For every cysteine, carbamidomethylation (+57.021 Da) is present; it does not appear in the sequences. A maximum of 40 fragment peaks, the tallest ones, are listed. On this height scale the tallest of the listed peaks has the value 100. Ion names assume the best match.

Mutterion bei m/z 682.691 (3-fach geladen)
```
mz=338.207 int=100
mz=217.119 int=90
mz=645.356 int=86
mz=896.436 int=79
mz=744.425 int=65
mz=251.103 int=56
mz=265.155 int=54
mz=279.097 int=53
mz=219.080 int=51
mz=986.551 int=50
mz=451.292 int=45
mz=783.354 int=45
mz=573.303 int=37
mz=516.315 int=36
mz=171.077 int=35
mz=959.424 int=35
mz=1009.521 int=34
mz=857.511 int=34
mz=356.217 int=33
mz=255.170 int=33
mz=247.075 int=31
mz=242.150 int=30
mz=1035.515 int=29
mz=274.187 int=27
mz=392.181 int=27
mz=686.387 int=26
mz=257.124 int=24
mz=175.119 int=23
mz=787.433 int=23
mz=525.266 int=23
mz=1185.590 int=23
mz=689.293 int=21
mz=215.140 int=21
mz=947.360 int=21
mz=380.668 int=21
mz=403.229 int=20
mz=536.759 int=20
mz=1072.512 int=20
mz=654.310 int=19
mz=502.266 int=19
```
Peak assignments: y2 at 265.155; b6 at 689.293; b9 at 959.424; b10 at 1072.512; b11 at 1185.590
Best match: M(ox)EGVQQAAQLIQQLQVFV, probability 90%
Modifications: oxidation on M1
Chemical formula: C90H148N24O28S
Monoisotopic mass: 2045.0616 Da
Explained intensity: 10%
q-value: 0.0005
From protein: Thioredoxin-like protein slr0233 (slr0233, P52232)
Residues: 88-105
Likely co-fragmented peptide: DMVDDEELLELVELEVR (3+, m/z 682.67): y1 at 175.119; b2 at 247.075; y2 at 274.187; y3 at 403.229; y4 at 516.315; y5 at 645.356; y6 at 744.425; y7 at 857.511; b8 at 947.360; y8 at 986.551

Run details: Species sampled: Synechocystis sp. PCC 6803 substr. GT-I. Experimental condition: strain: PCC 6803 substrain GT-I; material: cells; medium: BG-11; setting: turbidostat photobioreactor, artificial day-night light regime, 7% CO2. Proteins were cut into peptides with trypsin. Measured on Q Exactive HF (HCD).